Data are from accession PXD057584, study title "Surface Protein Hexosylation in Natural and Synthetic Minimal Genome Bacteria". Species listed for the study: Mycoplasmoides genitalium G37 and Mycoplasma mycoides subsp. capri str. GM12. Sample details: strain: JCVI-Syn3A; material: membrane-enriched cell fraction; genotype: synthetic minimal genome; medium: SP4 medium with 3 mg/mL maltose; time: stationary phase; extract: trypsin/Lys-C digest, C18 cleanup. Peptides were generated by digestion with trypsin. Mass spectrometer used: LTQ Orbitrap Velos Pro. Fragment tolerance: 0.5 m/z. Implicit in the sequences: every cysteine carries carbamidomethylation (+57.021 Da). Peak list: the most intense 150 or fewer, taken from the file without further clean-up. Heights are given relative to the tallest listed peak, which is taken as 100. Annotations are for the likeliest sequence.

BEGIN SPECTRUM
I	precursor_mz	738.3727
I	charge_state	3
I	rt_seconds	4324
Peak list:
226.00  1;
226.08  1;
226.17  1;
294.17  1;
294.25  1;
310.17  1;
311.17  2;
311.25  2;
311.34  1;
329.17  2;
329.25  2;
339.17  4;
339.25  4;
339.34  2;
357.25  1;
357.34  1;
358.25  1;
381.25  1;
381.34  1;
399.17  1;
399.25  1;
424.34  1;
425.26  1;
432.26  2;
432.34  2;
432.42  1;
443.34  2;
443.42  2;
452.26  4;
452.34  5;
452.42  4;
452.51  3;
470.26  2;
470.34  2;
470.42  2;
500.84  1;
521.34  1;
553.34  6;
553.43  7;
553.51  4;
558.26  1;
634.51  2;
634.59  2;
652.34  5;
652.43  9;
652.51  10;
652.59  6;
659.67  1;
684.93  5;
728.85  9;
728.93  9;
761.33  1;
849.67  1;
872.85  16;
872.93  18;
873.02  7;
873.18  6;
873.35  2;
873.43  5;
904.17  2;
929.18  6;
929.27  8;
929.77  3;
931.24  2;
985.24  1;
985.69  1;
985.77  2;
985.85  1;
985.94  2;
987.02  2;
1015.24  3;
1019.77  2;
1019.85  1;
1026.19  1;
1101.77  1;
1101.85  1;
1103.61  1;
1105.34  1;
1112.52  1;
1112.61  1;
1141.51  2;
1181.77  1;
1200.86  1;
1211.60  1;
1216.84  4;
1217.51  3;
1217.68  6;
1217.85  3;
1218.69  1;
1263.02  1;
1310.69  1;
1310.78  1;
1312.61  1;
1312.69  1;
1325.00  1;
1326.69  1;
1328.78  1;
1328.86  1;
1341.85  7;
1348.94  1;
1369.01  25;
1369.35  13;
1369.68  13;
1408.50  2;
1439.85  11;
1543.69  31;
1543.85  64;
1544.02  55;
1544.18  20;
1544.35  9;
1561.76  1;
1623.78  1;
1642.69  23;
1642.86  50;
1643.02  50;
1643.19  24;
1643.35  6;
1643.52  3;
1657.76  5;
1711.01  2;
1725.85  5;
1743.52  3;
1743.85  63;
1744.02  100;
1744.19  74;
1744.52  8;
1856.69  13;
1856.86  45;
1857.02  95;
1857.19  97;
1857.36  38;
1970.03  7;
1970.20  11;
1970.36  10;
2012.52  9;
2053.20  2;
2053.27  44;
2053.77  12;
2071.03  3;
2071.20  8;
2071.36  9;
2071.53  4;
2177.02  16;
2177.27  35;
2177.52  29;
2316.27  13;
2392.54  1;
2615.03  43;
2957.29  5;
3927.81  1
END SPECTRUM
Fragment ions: 339.34 b4-H2O, 432.34 y4, 443.34 y8^2, 452.42 b5-H2O, 470.34 b5, 553.51 b6-H2O, 652.51 b7-H2O, 728.93 y13^2, 872.85 y16^2 or b9, 929.27 y17^2, 985.94 y18^2, 1341.85 y12, 1439.85 y13-NH3, 1543.85 y14, 1642.86 y15, 1744.02 y16, 1857.19 y17, 1970.20 y18, 2053.20 y19-H2O, 2071.36 y19
Possible sequences:
1. AATILTVSDNLNDHSNDLTAK (confidence 0.90)
Formula: C92H153N27O36 | Precursor error: -0.4 ppm | Cleavages seen: 10 of 20 | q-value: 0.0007 | Source protein: Uridine phosphorylase (TS59_0916, A0AAE2EJ91) | Location: 177-197 | Measured neutral mass: 2212.096 Da